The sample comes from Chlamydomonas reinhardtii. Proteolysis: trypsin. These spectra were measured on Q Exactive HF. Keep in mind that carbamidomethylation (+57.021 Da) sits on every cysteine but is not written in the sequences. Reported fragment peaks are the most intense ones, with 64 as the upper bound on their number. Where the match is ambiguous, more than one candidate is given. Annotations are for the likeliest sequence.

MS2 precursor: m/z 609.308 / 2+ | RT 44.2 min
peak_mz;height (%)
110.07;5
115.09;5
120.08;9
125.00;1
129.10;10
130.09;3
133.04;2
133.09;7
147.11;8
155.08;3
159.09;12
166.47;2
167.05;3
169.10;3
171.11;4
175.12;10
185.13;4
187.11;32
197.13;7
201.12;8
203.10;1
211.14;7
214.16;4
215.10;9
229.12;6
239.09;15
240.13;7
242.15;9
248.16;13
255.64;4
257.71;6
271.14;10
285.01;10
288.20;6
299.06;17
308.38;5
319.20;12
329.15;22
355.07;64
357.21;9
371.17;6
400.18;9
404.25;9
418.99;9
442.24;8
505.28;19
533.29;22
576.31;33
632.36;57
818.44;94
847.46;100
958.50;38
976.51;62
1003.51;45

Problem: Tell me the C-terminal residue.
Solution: Lysine, i.e. K.

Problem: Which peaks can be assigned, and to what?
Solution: 147.11 = y1, 248.16 = y2, 404.25 = y4, 533.29 = y5, 632.36 = y6, 818.44 = y7, 1003.51 = y9, 215.10 = b2, 329.15 = b3, 400.18 = b4, 129.10 = y1-H2O, 130.09 = y1-NH3, 187.11 = a2, 159.09 = W immonium

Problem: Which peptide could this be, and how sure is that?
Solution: DVNAWVEGVTK - 0.90

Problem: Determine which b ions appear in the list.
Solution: b2, b3 and b4.

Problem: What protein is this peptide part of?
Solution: Serpin domain-containing protein (CHLRE_16g679550v5, A0A2K3CV60), residues 152 to 162.

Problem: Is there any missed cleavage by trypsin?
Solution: Missed sites: 0.